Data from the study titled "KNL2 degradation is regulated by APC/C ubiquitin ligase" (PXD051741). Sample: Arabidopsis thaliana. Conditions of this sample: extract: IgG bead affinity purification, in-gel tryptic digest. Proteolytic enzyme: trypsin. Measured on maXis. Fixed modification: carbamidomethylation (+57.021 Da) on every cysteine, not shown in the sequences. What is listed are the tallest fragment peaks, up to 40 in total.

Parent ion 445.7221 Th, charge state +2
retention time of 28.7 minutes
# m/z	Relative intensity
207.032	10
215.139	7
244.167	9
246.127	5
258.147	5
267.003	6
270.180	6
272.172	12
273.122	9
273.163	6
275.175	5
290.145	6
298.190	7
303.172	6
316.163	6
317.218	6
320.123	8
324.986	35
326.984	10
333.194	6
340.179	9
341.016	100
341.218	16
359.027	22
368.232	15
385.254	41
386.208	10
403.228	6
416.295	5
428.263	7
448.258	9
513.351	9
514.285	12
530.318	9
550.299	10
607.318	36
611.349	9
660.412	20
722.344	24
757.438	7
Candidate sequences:
1. APDGFIDR | very high
Modifications: none | Elemental formula: C39H59N11O13 | Theoretical neutral mass: 889.4294 Da | Intensity explained: 17% | Cleavages seen: 5 of 7 | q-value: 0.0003 | Neutral mass: 889.430 Da
Ion assignments:
- 273.12: y2-NH3
- 290.15: y2
- 403.23: y3
- 550.30: y4
- 607.32: y5
- 722.34: y6